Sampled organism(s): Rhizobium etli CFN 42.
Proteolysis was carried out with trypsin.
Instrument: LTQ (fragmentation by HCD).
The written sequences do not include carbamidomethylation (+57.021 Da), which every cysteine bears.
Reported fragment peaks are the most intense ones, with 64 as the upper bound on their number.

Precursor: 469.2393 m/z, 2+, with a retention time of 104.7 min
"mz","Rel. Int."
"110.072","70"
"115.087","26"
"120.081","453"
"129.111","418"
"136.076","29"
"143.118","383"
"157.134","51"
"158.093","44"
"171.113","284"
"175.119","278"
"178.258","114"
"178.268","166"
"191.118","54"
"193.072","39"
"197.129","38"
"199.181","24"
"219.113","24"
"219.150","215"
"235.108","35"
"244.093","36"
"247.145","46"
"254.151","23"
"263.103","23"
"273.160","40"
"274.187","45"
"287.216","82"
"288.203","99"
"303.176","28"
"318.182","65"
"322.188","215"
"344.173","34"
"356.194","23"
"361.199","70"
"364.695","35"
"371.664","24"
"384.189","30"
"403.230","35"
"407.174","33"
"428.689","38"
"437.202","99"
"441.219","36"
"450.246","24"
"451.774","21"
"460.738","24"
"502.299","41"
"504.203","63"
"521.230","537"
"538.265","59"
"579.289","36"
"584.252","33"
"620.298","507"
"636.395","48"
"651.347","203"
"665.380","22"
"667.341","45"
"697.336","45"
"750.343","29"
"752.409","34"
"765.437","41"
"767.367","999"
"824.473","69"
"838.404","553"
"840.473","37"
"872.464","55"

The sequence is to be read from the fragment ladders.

Precursor m/z 469.2393, charge 2+, neutral mass 936.464 Da.

y series (read from the C-terminus; start 19.018, water plus a proton):
y1 175.119: +156.101 = R
y2 361.199: +186.080 = W
y3 521.230: +160.031 = C(+57.02)
y4 620.298: +99.068 = V
y5 767.367: +147.069 = F
y6 838.404: +71.037 = A
Delta mass, final y ion to intact peptide (MH+): 99.07 = V

With a proton (1.007) as the starting point, the b ladder from the N-terminus reads:
b2 171.113: +170.106 = a gap, perhaps A + V, or G + L/I
b3 318.182: +147.069 = F

The matching peptide is VAFVCWR; 936.464 Da is its calculated mass.

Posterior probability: 99%
Assigned peaks:
imm F	120.081
a2	143.118
y1-NH3	158.093
b2	171.113
y1	175.119
AF-CO internal	191.118
AF internal	219.113
FV-CO internal	219.150
FV internal	247.145
b3	318.182
y2-NH3	344.173
y2	361.199
y5(2+)	384.189
FVC internal	407.174
y3-NH3	504.203
y3	521.230
y4	620.298
y5-NH3	750.343
y5	767.367
y6	838.404